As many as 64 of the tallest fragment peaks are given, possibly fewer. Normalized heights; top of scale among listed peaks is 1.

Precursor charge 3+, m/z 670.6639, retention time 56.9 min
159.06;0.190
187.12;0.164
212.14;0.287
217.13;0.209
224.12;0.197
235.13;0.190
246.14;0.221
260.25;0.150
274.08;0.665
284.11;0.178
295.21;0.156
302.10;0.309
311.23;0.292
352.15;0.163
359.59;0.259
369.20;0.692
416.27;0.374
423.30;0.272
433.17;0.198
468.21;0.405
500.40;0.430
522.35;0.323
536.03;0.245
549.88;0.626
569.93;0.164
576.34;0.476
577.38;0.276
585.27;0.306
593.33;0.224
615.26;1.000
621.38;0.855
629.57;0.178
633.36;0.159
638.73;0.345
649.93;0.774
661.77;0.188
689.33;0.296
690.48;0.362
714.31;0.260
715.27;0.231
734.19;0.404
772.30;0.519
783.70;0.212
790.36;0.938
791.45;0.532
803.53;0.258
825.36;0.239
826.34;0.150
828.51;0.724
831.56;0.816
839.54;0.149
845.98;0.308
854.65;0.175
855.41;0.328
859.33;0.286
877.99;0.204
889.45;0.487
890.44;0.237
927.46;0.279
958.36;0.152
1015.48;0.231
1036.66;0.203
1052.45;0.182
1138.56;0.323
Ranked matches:
* DWEISHNLGVC[+57.0215]YIYLK [0.99]
Modifications: carbamidomethylation on C11
Formula: C93H136N22O26S
Calculated mass: 2008.9717 Da
Error: -0.9 ppm
Protein: BBSome complex member BBS4 (BBS4, Q96RK4)
Protein's organism: Homo sapiens
Interpreted peaks: {"790.36": "y13++", "274.08": "a2+", "576.34": "b10++", "734.19": "y12++", "690.48": "y11++", "855.41": "y14++", "302.10": "b2+", "212.14": "y3++", "859.33": "y6+", "423.30": "y3+", "1015.48": "y8+", "159.06": "imm. W", "1052.45": "b9+", "284.11": "b2-H2O+", "958.36": "y7+", "260.25": "y2+"}

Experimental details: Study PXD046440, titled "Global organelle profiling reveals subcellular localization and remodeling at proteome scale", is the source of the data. Organisms in this study: Homo sapiens and Human coronavirus OC43. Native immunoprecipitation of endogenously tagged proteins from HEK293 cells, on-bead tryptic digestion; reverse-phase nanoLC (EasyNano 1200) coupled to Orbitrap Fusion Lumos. Recorded for this sample: strain: HEK293; material: cells. Enzyme: trypsin. Acquisition: HCD on Orbitrap Fusion Lumos. MS2 resolution: low (0.5 m/z tolerance).